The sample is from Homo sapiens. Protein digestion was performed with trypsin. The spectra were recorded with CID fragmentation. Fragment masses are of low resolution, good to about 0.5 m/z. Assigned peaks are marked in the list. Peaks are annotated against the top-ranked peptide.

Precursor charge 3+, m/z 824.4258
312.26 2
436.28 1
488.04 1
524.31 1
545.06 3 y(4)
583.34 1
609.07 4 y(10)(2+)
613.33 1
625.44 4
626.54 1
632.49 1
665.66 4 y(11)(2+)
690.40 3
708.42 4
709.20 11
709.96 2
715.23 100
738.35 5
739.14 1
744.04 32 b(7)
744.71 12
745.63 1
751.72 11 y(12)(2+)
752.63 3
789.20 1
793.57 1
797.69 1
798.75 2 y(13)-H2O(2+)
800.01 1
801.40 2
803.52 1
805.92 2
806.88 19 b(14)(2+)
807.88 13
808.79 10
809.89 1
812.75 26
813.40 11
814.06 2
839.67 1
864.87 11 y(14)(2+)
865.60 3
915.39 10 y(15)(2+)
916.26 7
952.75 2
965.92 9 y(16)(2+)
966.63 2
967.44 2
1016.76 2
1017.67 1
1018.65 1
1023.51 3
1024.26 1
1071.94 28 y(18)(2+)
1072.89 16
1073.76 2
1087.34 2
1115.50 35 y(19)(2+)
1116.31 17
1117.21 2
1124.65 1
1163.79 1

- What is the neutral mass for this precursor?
  It comes to 2470.256 Da, via (m/z − 1.00728) × 3.

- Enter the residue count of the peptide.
  21 amino acid residues.

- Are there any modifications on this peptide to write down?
  Yes, specifically carbamidomethylation on D10.

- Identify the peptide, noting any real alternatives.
  EISPDTTLLD[Carbamidomethyl]LQNNDISELRK [85%]

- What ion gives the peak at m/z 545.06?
  m/z 545.06 is assigned as y(4), that is, the last 4 residues (ELRK), charge 1+.